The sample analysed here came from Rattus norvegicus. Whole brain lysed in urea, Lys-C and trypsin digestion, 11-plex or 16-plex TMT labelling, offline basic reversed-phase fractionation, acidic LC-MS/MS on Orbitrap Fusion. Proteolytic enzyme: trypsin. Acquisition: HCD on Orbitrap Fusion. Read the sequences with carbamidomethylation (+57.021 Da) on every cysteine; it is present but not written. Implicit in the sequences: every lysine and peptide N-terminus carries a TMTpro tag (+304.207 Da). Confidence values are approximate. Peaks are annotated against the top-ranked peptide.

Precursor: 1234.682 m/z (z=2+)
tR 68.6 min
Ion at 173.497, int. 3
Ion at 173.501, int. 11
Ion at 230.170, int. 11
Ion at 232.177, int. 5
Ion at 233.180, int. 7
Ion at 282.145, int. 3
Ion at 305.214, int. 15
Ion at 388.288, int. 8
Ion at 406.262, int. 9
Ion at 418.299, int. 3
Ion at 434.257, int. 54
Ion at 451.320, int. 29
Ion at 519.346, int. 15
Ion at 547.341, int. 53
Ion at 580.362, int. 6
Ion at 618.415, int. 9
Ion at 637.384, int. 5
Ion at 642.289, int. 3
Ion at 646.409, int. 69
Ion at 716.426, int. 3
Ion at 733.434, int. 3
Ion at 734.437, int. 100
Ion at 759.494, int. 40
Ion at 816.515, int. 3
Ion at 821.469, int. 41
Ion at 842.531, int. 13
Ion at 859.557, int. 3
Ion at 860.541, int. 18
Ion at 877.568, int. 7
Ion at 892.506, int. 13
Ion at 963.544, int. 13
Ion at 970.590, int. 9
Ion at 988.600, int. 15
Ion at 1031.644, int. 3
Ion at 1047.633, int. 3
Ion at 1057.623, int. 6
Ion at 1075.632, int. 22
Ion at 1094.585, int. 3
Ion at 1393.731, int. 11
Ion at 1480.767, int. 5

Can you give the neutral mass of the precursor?
First m/z − 1.00728, then × 2: 2467.349 Da.

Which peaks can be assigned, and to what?
734.437 (y4), 646.409 (b3), 434.257 (b1), 547.341 (b2), 821.469 (y5), 759.494 (b4), 451.320 (y1), 1075.632 (b7), 860.541 (b5), 305.214 (cleaved tag), 519.346 (a2), 988.600 (b6), 892.506 (y6), 842.531 (b5-H2O), 963.544 (y7), 1393.731 (y11), 970.590 (b6-H2O), 618.415 (a3), 406.262 (a1), 1057.623 (b7-H2O), 580.362 (y2), 1480.767 (y12), 637.384 (y3), 1094.585 (y8), 1047.633 (a7), 716.426 (y4-H2O)

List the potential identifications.
EIVLTQSPTTMAASPGEK, 0.99

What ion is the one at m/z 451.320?
m/z 451.320 corresponds to y1, i.e. the last residue (K), charge 1+.

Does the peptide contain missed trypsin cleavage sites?
None were missed.

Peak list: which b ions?
b1, b2, b3, b4, b5, b6 and b7.

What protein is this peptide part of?
RCG64263 (rCG_64263, A6KN01), residues 23 to 40; the same sequence is also encoded elsewhere (other genes: 6).